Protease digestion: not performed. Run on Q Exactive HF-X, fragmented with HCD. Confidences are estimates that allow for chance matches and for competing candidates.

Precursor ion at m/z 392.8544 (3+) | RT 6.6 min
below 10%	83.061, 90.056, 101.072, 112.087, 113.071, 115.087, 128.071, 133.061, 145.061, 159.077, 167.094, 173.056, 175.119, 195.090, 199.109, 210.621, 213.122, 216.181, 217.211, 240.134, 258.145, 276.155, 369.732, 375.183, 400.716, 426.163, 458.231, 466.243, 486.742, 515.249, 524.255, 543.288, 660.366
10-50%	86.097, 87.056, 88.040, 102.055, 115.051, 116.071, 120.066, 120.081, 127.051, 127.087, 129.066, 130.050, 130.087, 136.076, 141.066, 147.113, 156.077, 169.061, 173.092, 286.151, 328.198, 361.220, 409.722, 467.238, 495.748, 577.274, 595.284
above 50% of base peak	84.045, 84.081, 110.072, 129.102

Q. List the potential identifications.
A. EGGDGTVREEK
Assignment confidence: confident

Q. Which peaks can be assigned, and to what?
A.
- imm(E-H2O), 84.05
- imm(K-NH3), 84.08
- imm(D), 88.04
- a1+, 102.06
- imm(R-NH3), 112.09
- y1-H2O+, 129.10
- y1-NH3+, 130.09
- y1+, 147.11
- a2+, 159.08
- b2-H2O+, 169.06
- y2-H2O+, 258.15
- y2+, 276.16
- y7-H2O++, 400.72
- y7++, 409.72
- y8-H2O++, 458.23
- y8++, 467.24
- y9-H2O++, 486.74
- y9++, 495.75
- y10-H2O++, 515.25
- y10++, 524.26
- y4-H2O+, 543.29
- y5+, 660.37

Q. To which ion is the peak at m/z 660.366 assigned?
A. m/z 660.366 is identified as y5+, representing the last 5 residues (VREEK), charge 1+.

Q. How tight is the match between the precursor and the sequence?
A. The computed m/z is 392.8546; the error is therefore -0.4 ppm.